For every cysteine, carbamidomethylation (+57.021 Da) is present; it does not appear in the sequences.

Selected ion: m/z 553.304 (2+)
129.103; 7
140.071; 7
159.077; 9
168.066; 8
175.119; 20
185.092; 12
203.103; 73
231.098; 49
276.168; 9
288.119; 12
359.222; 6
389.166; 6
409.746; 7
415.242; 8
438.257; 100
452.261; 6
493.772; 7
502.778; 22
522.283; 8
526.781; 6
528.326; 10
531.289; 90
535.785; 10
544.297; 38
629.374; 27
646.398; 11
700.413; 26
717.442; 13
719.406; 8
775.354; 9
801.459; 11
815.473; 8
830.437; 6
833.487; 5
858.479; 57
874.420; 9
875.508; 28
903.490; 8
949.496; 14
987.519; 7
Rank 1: TEGTATIRTR
Assignment confidence: near certain
Lower-ranked matches: nothing close
Modified residues: none
Monoisotopic mass: 1104.5887 Da
Intensity explained: 72%
Backbone bonds with an ion: 7 of 9
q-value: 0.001
Protein: 40S ribosomal protein S24 (LOC113494829, A0A7E5VLP1)
Species: Trichoplusia ni
Precursor neutral mass: 1104.593 Da
Stretches of unproven order: T6-R8
Interpreted peaks:
129.103; 7 "none"
140.071; 7 "none"
159.077; 9 "int. GT"
168.066; 8 "none"
175.119; 20 "y1"
185.092; 12 "none"
203.103; 73 "a2"
231.098; 49 "b2"
276.168; 9 "y2"
288.119; 12 "b3"
359.222; 6 "y6++"
389.166; 6 "b4"
409.746; 7 "y7++"
415.242; 8 "y3-NH3"
438.257; 100 "y8++"
452.261; 6 "none"
493.772; 7 "y9-H2O++"
502.778; 22 "y9++"
522.283; 8 "none"
526.781; 6 "none"
528.326; 10 "y4-NH3"
531.289; 90 "none"
535.785; 10 "none"
544.297; 38 "p-H2O++"
629.374; 27 "y5-NH3"
646.398; 11 "y5"
700.413; 26 "y6-NH3"
717.442; 13 "y6"
719.406; 8 "none"
775.354; 9 "none"
801.459; 11 "y7-NH3"
815.473; 8 "none"
830.437; 6 "b8"
833.487; 5 "none"
858.479; 57 "y8-NH3"
874.420; 9 "none"
875.508; 28 "y8"
903.490; 8 "none"
949.496; 14 "none"
987.519; 7 "y9-NH3"

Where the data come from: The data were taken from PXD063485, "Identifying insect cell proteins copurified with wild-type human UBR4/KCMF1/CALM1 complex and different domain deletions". The biological material was derived from Trichoplusia ni. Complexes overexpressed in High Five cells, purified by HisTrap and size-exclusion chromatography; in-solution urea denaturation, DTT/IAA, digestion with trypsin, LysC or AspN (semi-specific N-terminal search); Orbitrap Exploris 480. Sample details: strain: High Five cells; material: purified recombinant human UBR4/KCMF1/CALM1 complex with copurified insect proteins; extract: HisTrap affinity and size-exclusion purification. Protease used: Asp-N. Acquisition: HCD on Orbitrap Exploris 480.